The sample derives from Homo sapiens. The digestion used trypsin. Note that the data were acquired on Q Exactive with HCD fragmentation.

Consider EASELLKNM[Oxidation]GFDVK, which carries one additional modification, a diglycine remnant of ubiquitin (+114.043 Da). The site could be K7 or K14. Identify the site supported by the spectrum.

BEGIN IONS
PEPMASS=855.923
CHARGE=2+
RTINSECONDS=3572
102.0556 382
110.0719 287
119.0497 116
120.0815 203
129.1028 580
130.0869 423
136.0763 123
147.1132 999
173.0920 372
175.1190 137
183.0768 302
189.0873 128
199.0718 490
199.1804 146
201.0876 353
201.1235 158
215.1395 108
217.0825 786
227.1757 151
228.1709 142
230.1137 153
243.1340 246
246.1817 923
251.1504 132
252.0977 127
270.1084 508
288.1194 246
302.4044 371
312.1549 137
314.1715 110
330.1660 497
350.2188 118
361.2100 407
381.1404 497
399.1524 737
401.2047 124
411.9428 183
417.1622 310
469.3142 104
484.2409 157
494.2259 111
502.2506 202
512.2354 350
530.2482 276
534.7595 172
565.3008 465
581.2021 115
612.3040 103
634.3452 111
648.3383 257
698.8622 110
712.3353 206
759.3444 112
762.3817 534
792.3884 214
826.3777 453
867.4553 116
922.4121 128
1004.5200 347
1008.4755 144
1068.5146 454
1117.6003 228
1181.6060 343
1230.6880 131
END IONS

The modified site is K7, giving EASELLK[GG]NM[Oxidation]GFDVK. The ion evidence from y1 at 147.1132, y2 at 246.1817 and y5 at 565.3008 matches a modified K7 and not a modification on K14.

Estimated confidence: almost certain
Peak assignments: 102.06 is a1, 120.08 is imm(F), 129.10 is y1-H2O, 130.09 is y1-NH3, 147.11 is y1, 173.09 is a2, 183.08 is b2-H2O, 189.09 is SE-CO internal, 199.07 is SE-H2O internal, 199.18 is LL-CO internal, 201.09 is b2, 215.14 is EL-CO internal, 217.08 is SE internal, 227.18 is LL internal, 228.17 is y2-H2O, 243.13 is EL internal, 246.18 is y2, 270.11 is b3-H2O, 288.12 is b3, 312.15 is SEL-H2O internal, 330.17 is SEL internal, 361.21 is y3, 399.15 is b4-H2O, 401.20 is ASEL internal, 417.16 is b4, 469.31 is LLK[GG] internal, 502.25 is a5, 512.24 is b5-H2O, 530.25 is b5, 534.76 is y8++, 565.30 is y5, 648.34 is y6-CH4SO, 712.34 is y6, 762.38 is y7-CH4SO, 826.38 is y7, 867.46 is b7-H2O, 1004.52 is y8-CH4SO, 1068.51 is y8, 1117.60 is y9-CH4SO, 1181.61 is y9, 1230.69 is y10-CH4SO